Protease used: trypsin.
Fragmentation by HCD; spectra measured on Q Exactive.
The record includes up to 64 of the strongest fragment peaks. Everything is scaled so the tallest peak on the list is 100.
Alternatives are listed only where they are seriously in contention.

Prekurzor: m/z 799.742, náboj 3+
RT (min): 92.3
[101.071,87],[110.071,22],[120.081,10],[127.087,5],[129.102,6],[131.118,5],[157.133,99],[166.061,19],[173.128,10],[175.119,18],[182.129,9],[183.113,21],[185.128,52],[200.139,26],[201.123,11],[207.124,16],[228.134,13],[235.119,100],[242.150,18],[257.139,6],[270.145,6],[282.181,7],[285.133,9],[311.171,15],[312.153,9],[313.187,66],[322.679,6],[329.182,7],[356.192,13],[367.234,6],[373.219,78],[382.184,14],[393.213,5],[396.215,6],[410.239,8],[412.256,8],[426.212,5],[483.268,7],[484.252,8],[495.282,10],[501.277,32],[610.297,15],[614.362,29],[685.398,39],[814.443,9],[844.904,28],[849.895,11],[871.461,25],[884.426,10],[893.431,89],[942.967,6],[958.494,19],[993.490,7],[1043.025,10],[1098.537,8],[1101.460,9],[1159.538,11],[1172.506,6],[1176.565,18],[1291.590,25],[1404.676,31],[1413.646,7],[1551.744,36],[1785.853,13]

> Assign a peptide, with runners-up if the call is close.
ALQVTVPHFLDW[+31.9898]SGEALQPTR (high)

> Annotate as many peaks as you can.
101.071: immonium Q, 110.071: immonium H, 120.081: immonium F, 157.133: a2, 173.128: int. VT-CO, 175.119: y1, 183.113: int. VT-H2O, 185.128: b2, 200.139: int. QV-CO, 201.123: int. VT, 207.124: int. PH-CO, 228.134: int. QV, 235.119: int. PH, 242.150: int. LQ, 257.139: int. HF-CO, 285.133: int. HF, 311.171: int. QVT-H2O, 313.187: b3, 329.182: int. QVT, 356.192: y3-NH3, 373.219: y3, 382.184: int. PHF, 410.239: int. ALQP, 412.256: b4, 483.268: y4-H2O, 484.252: y4-NH3, 501.277: y4, 610.297: int. PHFLD, 614.362: y5, 685.398: y6, 814.443: y7, 844.904: y14^2+, 871.461: y8, 884.426: y15-H2O^2+, 893.431: y15^2+, 942.967: y16^2+, 958.494: y9, 993.490: y17^2+, 1043.025: y18^2+, 1098.537: y19-NH3^2+, 1159.538: y10-NH3, 1176.565: y10, 1291.590: y11, 1404.676: y12, 1551.744: y13, 1785.853: y15

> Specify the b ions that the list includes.
b2, b3 and b4.